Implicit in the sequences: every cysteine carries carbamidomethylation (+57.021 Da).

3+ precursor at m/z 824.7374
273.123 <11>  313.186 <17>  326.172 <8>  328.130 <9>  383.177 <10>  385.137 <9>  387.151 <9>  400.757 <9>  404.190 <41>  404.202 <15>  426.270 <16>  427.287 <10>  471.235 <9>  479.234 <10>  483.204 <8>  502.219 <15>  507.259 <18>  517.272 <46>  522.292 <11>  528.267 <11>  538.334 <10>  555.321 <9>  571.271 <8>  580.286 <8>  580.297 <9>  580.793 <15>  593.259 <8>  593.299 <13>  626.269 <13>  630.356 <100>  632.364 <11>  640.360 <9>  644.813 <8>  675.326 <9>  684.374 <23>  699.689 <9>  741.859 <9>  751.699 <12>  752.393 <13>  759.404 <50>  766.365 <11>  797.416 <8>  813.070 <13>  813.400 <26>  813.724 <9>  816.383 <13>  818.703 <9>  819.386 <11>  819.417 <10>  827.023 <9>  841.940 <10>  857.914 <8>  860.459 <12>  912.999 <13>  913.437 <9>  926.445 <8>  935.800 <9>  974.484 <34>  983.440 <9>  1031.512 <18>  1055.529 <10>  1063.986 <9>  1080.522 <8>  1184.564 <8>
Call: IAQLEEELEEEQGNTELINDR, almost certain
Elemental formula: C102H166N28O43 | Calculated mass: 2471.1664 Da | Intensity explained: 49% | Backbone bonds with an ion: 14 of 20 | Species: Homo sapiens | Observed mass: 2471.190 Da | Order taken from the database: I1-Q3, L8-E9, N19-R21
Annotation:
404.190  y3
517.272  y4
630.356  y5
759.404  y6
860.459  y7
974.484  y8
1031.512  y9
580.286  y10(2+)
644.813  y11(2+)
313.186  b3
426.270  b4
555.321  b5
813.400  b7
1055.529  b9
1184.564  b10
273.123  y2-NH3
479.234  y8-NH3(2+)
507.259  y9-H2O(2+)
387.151  int. EEQ

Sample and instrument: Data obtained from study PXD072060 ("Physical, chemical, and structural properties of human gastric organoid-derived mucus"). Species in the dataset: Homo sapiens and Sus scrofa domesticus. The digestion used trypsin. Note that the instrument was Bruker Daltonics timsTOF series.